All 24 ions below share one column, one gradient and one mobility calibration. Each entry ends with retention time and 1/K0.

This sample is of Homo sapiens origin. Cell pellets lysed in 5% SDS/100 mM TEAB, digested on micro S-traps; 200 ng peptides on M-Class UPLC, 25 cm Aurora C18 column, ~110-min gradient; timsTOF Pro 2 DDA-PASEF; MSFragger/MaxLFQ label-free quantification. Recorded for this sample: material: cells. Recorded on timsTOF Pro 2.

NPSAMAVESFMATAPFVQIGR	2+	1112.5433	108.8	1.221
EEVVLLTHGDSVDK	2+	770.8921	56.7	1.007
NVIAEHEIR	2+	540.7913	39.1	0.878
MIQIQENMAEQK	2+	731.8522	59.8	0.987
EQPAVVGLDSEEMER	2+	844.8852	69.6	1.038
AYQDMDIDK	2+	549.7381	46.7	0.849
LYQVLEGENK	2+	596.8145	54.7	0.881
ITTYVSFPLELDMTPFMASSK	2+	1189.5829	113.1	1.264
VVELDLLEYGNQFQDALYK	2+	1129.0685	108.9	1.247
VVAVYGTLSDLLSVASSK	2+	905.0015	109.0	1.123
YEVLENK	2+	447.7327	39.7	0.784
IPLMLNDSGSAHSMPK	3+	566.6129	65.1	0.852
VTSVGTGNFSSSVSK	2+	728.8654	50.4	0.997
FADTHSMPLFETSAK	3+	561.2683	71.0	0.773
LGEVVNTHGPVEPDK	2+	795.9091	49.4	1.050
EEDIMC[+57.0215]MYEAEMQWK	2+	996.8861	102.4	1.142
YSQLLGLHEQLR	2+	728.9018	66.3	1.032
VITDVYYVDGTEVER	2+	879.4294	77.1	1.059
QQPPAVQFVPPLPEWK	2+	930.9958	100.6	1.083
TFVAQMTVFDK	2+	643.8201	83.7	0.919
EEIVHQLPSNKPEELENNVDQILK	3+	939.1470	87.4	0.998
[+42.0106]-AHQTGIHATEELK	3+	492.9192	42.1	0.825
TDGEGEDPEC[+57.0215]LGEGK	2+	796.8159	46.0	0.961
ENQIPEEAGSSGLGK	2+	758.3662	50.5	0.944